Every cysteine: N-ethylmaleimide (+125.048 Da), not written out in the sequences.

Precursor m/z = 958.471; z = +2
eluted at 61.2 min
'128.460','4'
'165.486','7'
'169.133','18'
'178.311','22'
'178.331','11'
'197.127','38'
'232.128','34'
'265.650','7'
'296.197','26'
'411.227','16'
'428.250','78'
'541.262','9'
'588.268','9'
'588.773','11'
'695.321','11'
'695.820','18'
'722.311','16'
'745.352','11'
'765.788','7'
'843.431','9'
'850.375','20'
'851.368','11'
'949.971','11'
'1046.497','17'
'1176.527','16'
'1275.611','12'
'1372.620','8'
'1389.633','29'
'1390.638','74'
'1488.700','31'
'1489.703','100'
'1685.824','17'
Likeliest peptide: GTYREDQPVEVDVPVVN (good)
PTMs: none | Molecular formula: C83H130N22O30 | Theoretical neutral mass: 1914.9323 Da | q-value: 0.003 | Protein's organism: Rhodotorula toruloides | Specificity: one end was not made by the enzyme | Residues the ladder does not order: G1-D6, P8-V9, V11-D12, P14-V15, V16-N17
Annotation: [(232.128, "y2"), (428.250, "y4"), (722.311, "b6"), (850.375, "b7"), (1046.497, "b9"), (588.268, "b10++"), (1389.633, "b12"), (695.321, "b12++"), (1488.700, "b13"), (411.227, "y4-NH3"), (1372.620, "b12-NH3"), (949.971, "prec-NH3++"), (296.197, "internal VPV"), (588.773, "b10++ isotope"), (695.820, "b12++ isotope")]

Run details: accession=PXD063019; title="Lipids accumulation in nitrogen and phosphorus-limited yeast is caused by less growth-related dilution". The study's record names Yarrowia lipolytica and Rhodotorula toruloides. Sample conditions: strain: IFO0880; material: cells; method: label-free data-dependent acquisition, Orbitrap Fusion Lumos. Cleavage enzyme: trypsin. Method used for fragmentation: HCD.